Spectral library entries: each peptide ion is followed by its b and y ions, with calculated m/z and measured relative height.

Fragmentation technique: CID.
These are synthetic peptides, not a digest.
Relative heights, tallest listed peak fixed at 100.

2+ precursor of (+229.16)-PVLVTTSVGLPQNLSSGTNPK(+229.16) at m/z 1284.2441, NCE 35
[376.276, 2] "y1"
[426.291, 5] "b2"
[473.328, 16] "y2"
[539.375, 16] "b3"
[587.371, 4] "y3"
[638.444, 20] "b4"
[686.375, 1] "y11^2+"
[688.419, 2] "y4"
[739.492, 12] "b5"
[745.441, 7] "y5"
[832.473, 8] "y6"
[840.539, 13] "b6"
[864.478, 1] "y15^2+"
[919.505, 13] "y7"
[927.571, 14] "b7"
[1015.060, 2] "y18^2+"
[1026.640, 11] "b8"
[1032.589, 6] "y8"
[1083.661, 48] "b9"
[1121.136, 1] "y20^2+"
[1146.632, 9] "y9"
[1196.745, 64] "b10"
[1371.743, 100] "y11"
[1421.857, 2] "b12"
[1484.827, 8] "y12"
[1535.899, 2] "b13"
[1541.849, 41] "y13"
[1640.917, 10] "y14"
[1648.984, 6] "b14"
[1727.949, 9] "y15"
[1736.016, 3] "b15"
[1823.048, 1] "b16"
[1828.997, 6] "y16"
[1930.044, 10] "y17"
[1981.117, 2] "b18"

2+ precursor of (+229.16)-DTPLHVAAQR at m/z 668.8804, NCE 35
[303.178, 3] "y2"
[341.193, 3] "y6^2+"
[345.197, 76] "b1"
[374.215, 9] "y3"
[397.735, 33] "y7^2+"
[445.252, 27] "y4"
[446.245, 76] "b2"
[482.277, 33] "b7^2+"
[496.785, 12] "y9^2+"
[517.795, 26] "b8^2+"
[544.320, 22] "y5"
[581.825, 27] "b9^2+"
[656.382, 24] "b4"
[681.379, 19] "y6"
[793.441, 36] "b5"
[794.463, 12] "y7"
[891.516, 100] "y8"
[892.509, 59] "b6"
[963.546, 15] "b7"
[992.564, 79] "y9"
[1034.583, 13] "b8"
[1162.642, 27] "b9"

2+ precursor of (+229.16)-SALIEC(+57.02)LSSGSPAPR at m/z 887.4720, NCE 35
[272.172, 10] "y2"
[317.202, 29] "b1"
[388.239, 61] "b2"
[440.262, 19] "y4"
[501.323, 100] "b3"
[527.294, 6] "y5"
[584.315, 23] "y6"
[614.407, 68] "b4"
[637.314, 3] "y12^2+"
[671.347, 23] "y7"
[729.375, 3] "y14^2+"
[743.450, 65] "b5"
[758.379, 55] "y8"
[871.463, 32] "y9"
[903.481, 26] "b6"
[1016.565, 29] "b7"
[1031.494, 74] "y10"
[1103.597, 16] "b8"
[1160.536, 94] "y11"
[1190.629, 6] "b9"
[1247.650, 10] "b10"
[1273.620, 74] "y12"
[1334.682, 23] "b11"
[1386.705, 35] "y13"
[1457.742, 29] "y14"
[1502.772, 16] "b13"
[1599.825, 10] "b14"

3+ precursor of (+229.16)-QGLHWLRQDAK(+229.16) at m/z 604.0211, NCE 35
[333.200, 10] "b4^2+"
[345.703, 2] "y4^2+"
[358.229, 7] "b1"
[376.276, 15] "y1"
[415.250, 7] "b2"
[423.753, 2] "y5^2+"
[426.240, 12] "b5^2+"
[447.313, 62] "y2"
[480.295, 7] "y6^2+"
[482.782, 10] "b6^2+"
[528.334, 16] "b3"
[560.833, 30] "b7^2+"
[562.340, 13] "y3"
[573.335, 24] "y7^2+"
[624.862, 4] "b8^2+"
[641.865, 13] "y8^2+"
[665.393, 22] "b4"
[682.375, 100] "b9^2+"
[690.398, 18] "y4"
[698.407, 4] "y9^2+"
[717.894, 9] "b10^2+"
[726.917, 43] "y10^2+"
[851.473, 2] "b5"
[964.557, 5] "b6"

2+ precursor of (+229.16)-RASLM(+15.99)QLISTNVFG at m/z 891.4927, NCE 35
[523.305, 3] "b7^2+"
[579.847, 9] "b8^2+"
[623.363, 3] "b9^2+"
[657.424, 3] "b4"
[673.887, 3] "b10^2+"
[730.908, 85] "b11^2+"
[780.443, 100] "b12^2+"
[804.460, 9] "b5"
[850.467, 6] "y8"
[853.977, 42] "b13^2+"
[1045.603, 6] "b7"
[1158.687, 18] "b8"
[1245.719, 3] "b9"

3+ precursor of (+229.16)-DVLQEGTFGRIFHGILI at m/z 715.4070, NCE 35
[245.186, 6] "y2"
[345.197, 11] "b1"
[444.266, 6] "b2"
[552.350, 11] "y5"
[557.350, 6] "b3"
[586.851, 17] "y10^2+"
[665.885, 39] "y12^2+"
[666.859, 22] "b10^2+"
[685.408, 11] "b4"
[699.419, 11] "y6"
[723.401, 17] "b11^2+"
[796.935, 100] "b12^2+"
[814.451, 17] "b5"
[865.465, 100] "b13^2+"
[893.976, 56] "b14^2+"
[950.518, 61] "b15^2+"
[1007.060, 6] "b16^2+"

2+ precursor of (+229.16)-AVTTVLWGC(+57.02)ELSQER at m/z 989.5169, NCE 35
[301.207, 15] "b1"
[304.162, 1] "y2"
[400.276, 29] "b2"
[432.220, 5] "y3"
[501.323, 24] "b3"
[519.252, 12] "y4"
[602.371, 41] "b4"
[632.336, 23] "y5"
[639.301, 1] "y10^2+"
[701.440, 75] "b5"
[761.379, 7] "y6"
[814.524, 100] "b6"
[921.409, 13] "y7"
[978.431, 42] "y8"
[1000.603, 23] "b7"
[1057.624, 12] "b8"
[1164.510, 83] "y9"
[1217.655, 6] "b9"
[1277.594, 75] "y10"
[1346.698, 13] "b10"
[1376.663, 25] "y11"
[1459.782, 13] "b11"
[1477.710, 22] "y12"
[1546.814, 6] "b12"
[1578.758, 41] "y13"
[1674.872, 2] "b13"
[1677.827, 20] "y14"
[1803.915, 13] "b14"

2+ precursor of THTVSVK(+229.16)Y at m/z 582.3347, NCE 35
[182.081, 2] "y1"
[239.114, 69] "b2"
[313.169, 2] "b6^2+"
[340.162, 26] "b3"
[363.223, 1] "y4^2+"
[412.758, 2] "y5^2+"
[439.230, 19] "b4"
[463.281, 3] "y6^2+"
[491.798, 100] "b7^2+"
[526.262, 12] "b5"
[531.811, 14] "y7^2+"
[539.339, 49] "y2"
[625.330, 13] "b6"
[638.407, 21] "y3"
[725.440, 77] "y4"
[824.508, 48] "y5"
[925.556, 94] "y6"
[982.588, 1] "b7"

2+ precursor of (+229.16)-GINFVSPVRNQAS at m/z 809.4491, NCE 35
[287.192, 14] "b1"
[386.209, 1] "y7^2+"
[400.276, 19] "b2"
[419.188, 1] "y4"
[514.319, 30] "b3"
[575.290, 8] "y5"
[600.359, 32] "b9^2+"
[609.815, 6] "y11^2+"
[657.380, 27] "b10^2+"
[661.387, 57] "b4"
[666.357, 12] "y12^2+"
[674.358, 5] "y6"
[721.409, 69] "b11^2+"
[756.928, 100] "b12^2+"
[760.456, 78] "b5"
[771.411, 48] "y7"
[847.488, 65] "b6"
[858.443, 64] "y8"
[944.540, 3] "b7"
[957.511, 34] "y9"
[1043.609, 20] "b8"
[1104.580, 22] "y10"
[1199.710, 4] "b9"
[1218.623, 38] "y11"
[1313.753, 4] "b10"
[1331.707, 9] "y12"
[1441.811, 1] "b11"

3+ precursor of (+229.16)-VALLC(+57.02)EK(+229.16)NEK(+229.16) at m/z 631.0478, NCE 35
[188.642, 2] "y1^2+"
[310.184, 1] "y3^2+"
[329.239, 26] "b1"
[376.276, 30] "y1"
[400.276, 17] "b2"
[488.813, 57] "y4^2+"
[505.318, 12] "y2"
[513.360, 28] "b3"
[553.335, 17] "y5^2+"
[619.361, 37] "y3"
[626.444, 25] "b4"
[636.891, 15] "b7^2+"
[689.892, 46] "y7^2+"
[693.913, 11] "b8^2+"
[746.434, 41] "y8^2+"
[758.434, 19] "b9^2+"
[781.952, 100] "y9^2+"
[786.474, 7] "b5"
[915.517, 12] "b6"
[976.619, 2] "y4"
[1105.662, 4] "y5"
[1272.775, 2] "b7"

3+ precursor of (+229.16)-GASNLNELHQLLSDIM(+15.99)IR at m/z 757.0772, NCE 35
[358.229, 2] "b2"
[435.238, 5] "y3"
[548.323, 40] "y4"
[559.304, 9] "b4"
[583.312, 60] "b9^2+"
[621.337, 40] "y10^2+"
[647.341, 100] "b10^2+"
[663.349, 12] "y5"
[672.388, 12] "b5"
[677.879, 14] "y11^2+"
[703.883, 100] "b11^2+"
[742.401, 7] "y12^2+"
[750.381, 14] "y6"
[760.425, 7] "b12^2+"
[786.431, 9] "b6"
[799.422, 12] "y13^2+"
[803.941, 7] "b13^2+"
[861.455, 58] "b14^2+"
[863.466, 47] "y7"
[912.985, 14] "y15^2+"
[915.473, 42] "b7"
[917.997, 9] "b15^2+"
[976.550, 40] "y8"
[991.514, 9] "b16^2+"
[1028.557, 51] "b8"
[1048.056, 9] "b17^2+"
[1104.608, 30] "y9"
[1165.616, 5] "b9"
[1241.667, 9] "y10"

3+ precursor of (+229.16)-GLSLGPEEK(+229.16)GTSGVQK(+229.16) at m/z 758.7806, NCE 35
[287.192, 9] "b1"
[376.276, 24] "y1"
[400.276, 22] "b2"
[487.308, 39] "b3"
[504.334, 27] "y2"
[600.392, 36] "b4"
[603.403, 18] "y3"
[631.895, 59] "y8^2+"
[657.413, 31] "b5"
[660.424, 22] "y4"
[685.408, 42] "b9^2+"
[696.417, 61] "y9^2+"
[713.919, 30] "b10^2+"
[747.456, 23] "y5"
[760.938, 1] "y10^2+"
[764.443, 3] "b11^2+"
[807.959, 27] "b12^2+"
[809.464, 53] "y11^2+"
[836.470, 18] "b13^2+"
[837.975, 100] "y12^2+"
[848.504, 15] "y6"
[883.509, 28] "b7"
[886.004, 40] "b14^2+"
[894.517, 37] "y13^2+"
[905.525, 34] "y7"
[938.033, 71] "y14^2+"
[950.033, 46] "b15^2+"
[994.575, 21] "y15^2+"
[1012.551, 29] "b8"
[1262.783, 3] "y8"
[1369.809, 1] "b9"
[1520.868, 5] "y10"
[1617.921, 2] "y11"

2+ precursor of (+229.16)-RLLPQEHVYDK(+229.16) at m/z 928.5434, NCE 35
[376.276, 63] "y1"
[386.271, 6] "b1"
[483.800, 1] "b6^2+"
[491.303, 6] "y2"
[499.355, 3] "b2"
[552.330, 6] "b7^2+"
[574.301, 2] "y7^2+"
[601.864, 5] "b8^2+"
[612.439, 13] "b3"
[654.366, 17] "y3"
[683.396, 3] "b9^2+"
[740.909, 38] "b10^2+"
[753.434, 8] "y4"
[837.551, 5] "b5"
[890.493, 26] "y5"
[966.593, 26] "b6"
[1019.536, 4] "y6"
[1103.652, 6] "b7"
[1202.721, 11] "b8"
[1244.647, 28] "y8"
[1357.731, 5] "y9"
[1365.784, 8] "b9"
[1470.815, 7] "y10"
[1480.811, 100] "b10"

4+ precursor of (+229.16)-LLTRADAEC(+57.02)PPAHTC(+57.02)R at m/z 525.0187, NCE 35
[175.119, 3] "y1"
[247.787, 4] "y6^3+"
[287.132, 11] "y4^2+"
[335.150, 5] "y2"
[343.254, 3] "b1"
[357.247, 6] "b4^2+"
[371.177, 9] "y6^2+"
[376.496, 2] "y9^3+"
[392.766, 1] "b5^2+"
[400.175, 1] "y10^3+"
[419.703, 48] "y7^2+"
[436.197, 26] "y3"
[438.517, 2] "y11^3+"
[450.279, 60] "b6^2+"
[456.338, 5] "b2"
[485.798, 20] "b7^2+"
[499.718, 19] "y8^2+"
[514.230, 13] "y13^3+"
[550.319, 55] "b8^2+"
[554.626, 4] "b13^3+"
[557.386, 3] "b3"
[564.240, 2] "y9^2+"
[573.256, 44] "y4"
[585.607, 19] "y15^3+"
[588.308, 4] "b14^3+"
[599.758, 21] "y10^2+"
[630.334, 100] "b9^2+"
[641.652, 8] "b15^3+"
[644.293, 18] "y5"
[657.272, 3] "y11^2+"
[678.861, 7] "b10^2+"
[692.790, 4] "y12^2+"
[713.487, 2] "b4"
[727.387, 2] "b11^2+"
[741.346, 27] "y6"
[762.906, 46] "b12^2+"
[821.365, 2] "y14^2+"
[838.399, 11] "y7"
[877.907, 1] "y15^2+"